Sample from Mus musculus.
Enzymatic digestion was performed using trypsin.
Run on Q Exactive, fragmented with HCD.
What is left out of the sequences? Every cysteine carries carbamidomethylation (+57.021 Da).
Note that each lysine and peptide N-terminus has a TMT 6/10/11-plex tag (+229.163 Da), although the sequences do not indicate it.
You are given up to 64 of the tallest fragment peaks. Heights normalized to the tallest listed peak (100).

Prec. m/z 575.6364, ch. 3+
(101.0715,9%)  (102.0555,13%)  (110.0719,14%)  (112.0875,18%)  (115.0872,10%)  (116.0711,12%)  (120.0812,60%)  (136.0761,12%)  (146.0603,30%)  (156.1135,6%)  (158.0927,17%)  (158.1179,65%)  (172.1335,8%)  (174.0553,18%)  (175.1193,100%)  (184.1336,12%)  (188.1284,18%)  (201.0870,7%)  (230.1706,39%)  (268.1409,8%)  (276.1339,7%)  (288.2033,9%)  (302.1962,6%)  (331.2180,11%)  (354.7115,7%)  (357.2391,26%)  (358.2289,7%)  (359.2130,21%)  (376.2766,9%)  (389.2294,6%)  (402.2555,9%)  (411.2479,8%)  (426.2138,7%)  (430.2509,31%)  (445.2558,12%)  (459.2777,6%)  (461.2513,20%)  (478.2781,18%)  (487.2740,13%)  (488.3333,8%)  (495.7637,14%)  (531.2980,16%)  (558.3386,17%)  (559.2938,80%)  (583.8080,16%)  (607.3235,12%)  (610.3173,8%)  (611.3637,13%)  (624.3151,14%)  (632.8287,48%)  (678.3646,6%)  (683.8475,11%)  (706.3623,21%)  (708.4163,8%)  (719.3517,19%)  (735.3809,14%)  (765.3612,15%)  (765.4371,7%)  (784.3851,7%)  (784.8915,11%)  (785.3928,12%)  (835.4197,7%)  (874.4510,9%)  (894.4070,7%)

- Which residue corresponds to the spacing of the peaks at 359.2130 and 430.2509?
  The residue matching the gap of 71.0379 is alanine (A), residue mass 71.0371.

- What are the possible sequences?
  EAEFQRQEW[+3.9949]IR - strong

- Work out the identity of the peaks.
  101.0715,imm(Q)
102.0555,imm(E)
112.0875,imm(R-NH3)
120.0812,imm(F)
158.0927,y1-NH3+
175.1193,y1+
201.0870,internal AE
230.1706,whole tag
276.1339,internal FQ
288.2033,y2+
331.2180,a1+
359.2130,b1+
402.2555,a2+
430.2509,b2+
461.2513,y3-NH3+
478.2781,y3+
495.7637,b6++
531.2980,a3+
559.2938,b3+
583.8080,y8++
607.3235,y4+
624.3151,b8++
678.3646,a4+
683.8475,y10++
706.3623,b4+
719.3517,b9++
735.3809,y5+
874.4510,y6-NH3+

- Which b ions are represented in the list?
  b1, b2, b3, b4, b6, b8 and b9.

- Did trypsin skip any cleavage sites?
  1 left uncut: after R6.

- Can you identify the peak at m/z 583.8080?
  m/z 583.8080 is due to y8++, that is, the last 8 residues (FQRQEWIR), charge 2+.

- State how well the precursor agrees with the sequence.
  A theoretical m/z of 575.6354 puts the error at +1.7 ppm.